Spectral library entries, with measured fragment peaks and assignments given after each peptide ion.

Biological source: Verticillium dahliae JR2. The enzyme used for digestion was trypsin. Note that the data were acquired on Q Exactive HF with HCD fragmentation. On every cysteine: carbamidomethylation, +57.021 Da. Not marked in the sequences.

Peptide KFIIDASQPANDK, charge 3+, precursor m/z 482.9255
101.071 (14) (Q immonium) / 110.072 (15) / 120.081 (49) (F immonium) / 129.103 (34) (y1-H2O) / 130.086 (5) (y1-NH3) / 136.076 (16) / 141.102 (3) (internal PA-CO) / 143.118 (4) /
147.113 (12) (y1) / 159.076 (12) (internal AS) / 169.097 (14) (internal PA) / 175.119 (10) / 181.061 (4) / 187.071 (4) (internal DA) / 187.108 (13) / 187.144 (9) /
197.165 (5) / 198.088 (4) (internal SQ-H2O) / 199.182 (5) / 216.097 (8) (internal SQ) / 223.108 (36) / 223.155 (9) / 224.259 (3) / 226.119 (4) (internal QP) /
229.118 (20) (internal ID) / 233.165 (47) (internal FI-CO) / 251.102 (4) / 251.149 (8) / 256.093 (5) / 261.160 (18) (internal FI) / 262.139 (11) (y2) / 272.640 (20) (y5^2) /
275.206 (5) / 276.169 (4) (b2) / 283.141 (17) (internal PAN) / 300.156 (12) (internal IDA) / 338.182 (14) / 359.155 (5) (y3-NH3) / 376.184 (20) (y3) / 389.252 (11) (b3) /
398.168 (27) (internal PAND) / 416.176 (4) / 447.221 (27) (y4) / 489.272 (4) (internal FIID) / 502.337 (13) (b4) / 503.289 (4) / 504.275 (4) / 526.261 (14) (y5-H2O) /
527.254 (3) (y5-NH3) / 537.264 (3) / 544.273 (100) (y5) / 575.318 (5) / 585.304 (3) / 617.367 (32) (b5) / 654.336 (4) / 655.309 (17) (y6-NH3) /
662.351 (4) / 672.369 (46) / 688.403 (17) (b6) / 709.367 (3) / 715.338 (19) / 757.413 (8) (b7-H2O) / 783.430 (5) / 888.460 (5)
Estimated probability: 99%